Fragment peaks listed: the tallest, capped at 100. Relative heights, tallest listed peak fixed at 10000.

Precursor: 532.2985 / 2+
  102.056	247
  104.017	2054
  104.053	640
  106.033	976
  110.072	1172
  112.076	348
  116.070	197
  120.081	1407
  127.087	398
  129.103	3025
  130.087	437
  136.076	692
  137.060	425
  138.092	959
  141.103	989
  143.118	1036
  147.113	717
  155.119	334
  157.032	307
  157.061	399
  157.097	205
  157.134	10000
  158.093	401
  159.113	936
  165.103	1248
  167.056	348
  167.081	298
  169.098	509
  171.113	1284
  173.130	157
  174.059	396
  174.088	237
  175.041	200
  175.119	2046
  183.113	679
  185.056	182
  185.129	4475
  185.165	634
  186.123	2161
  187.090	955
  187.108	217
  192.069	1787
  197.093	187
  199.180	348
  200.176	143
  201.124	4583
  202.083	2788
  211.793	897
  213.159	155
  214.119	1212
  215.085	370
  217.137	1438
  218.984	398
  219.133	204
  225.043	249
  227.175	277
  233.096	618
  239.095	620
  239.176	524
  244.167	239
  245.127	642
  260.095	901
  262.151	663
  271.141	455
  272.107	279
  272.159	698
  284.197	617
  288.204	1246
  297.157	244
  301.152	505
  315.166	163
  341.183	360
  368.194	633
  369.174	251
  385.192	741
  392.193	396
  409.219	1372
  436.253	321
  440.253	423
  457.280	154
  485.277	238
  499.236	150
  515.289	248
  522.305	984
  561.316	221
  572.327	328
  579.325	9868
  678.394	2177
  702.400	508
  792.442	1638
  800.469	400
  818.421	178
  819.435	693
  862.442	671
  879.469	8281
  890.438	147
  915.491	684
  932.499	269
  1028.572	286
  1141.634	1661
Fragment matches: {"157.134": "a2+", "579.325": "y5+", "879.469": "y8+", "201.124": "LS internal", "185.129": "b2+", "129.103": "VG-CO internal", "202.083": "SN internal", "678.394": "y6+", "186.123": "NV-CO internal", "175.119": "y1+", "792.442": "y7+", "120.081": "F immonium", "409.219": "y3+", "171.113": "GL internal", "214.119": "NV internal", "143.118": "GL-CO internal", "522.305": "y4+", "272.159": "b3+", "183.113": "LS-H2O internal", "862.442": "y8-NH3+", "262.151": "y2+", "245.127": "y2-NH3+", "368.194": "b4-H2O+", "301.152": "SNV internal", "271.141": "NVG internal", "158.093": "y1-NH3+", "392.193": "y3-NH3+", "369.174": "b4-NH3+", "297.157": "LSN-H2O internal", "244.167": "a3+", "485.277": "b5+", "174.088": "SN-CO internal", "561.316": "y5-H2O+", "157.097": "VG internal", "315.166": "LSN internal", "173.130": "LS-CO internal", "457.280": "a5+"}
Sequence: ALSNVGLFSR
Match probability: 99%
Mods: none
Chemical formula: C47H78N14O14
Calculated mass: 1062.5822 Da
Error: +0.2 ppm
Explained intensity: 65%
Protein's organism: Bacillus subtilis
Precursor neutral mass: 1062.582 Da

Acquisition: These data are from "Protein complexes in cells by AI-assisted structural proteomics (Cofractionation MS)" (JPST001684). Origin (species): Bacillus subtilis subsp. subtilis str. 168. The enzyme used for digestion was trypsin. Instrument of acquisition: Q Exactive.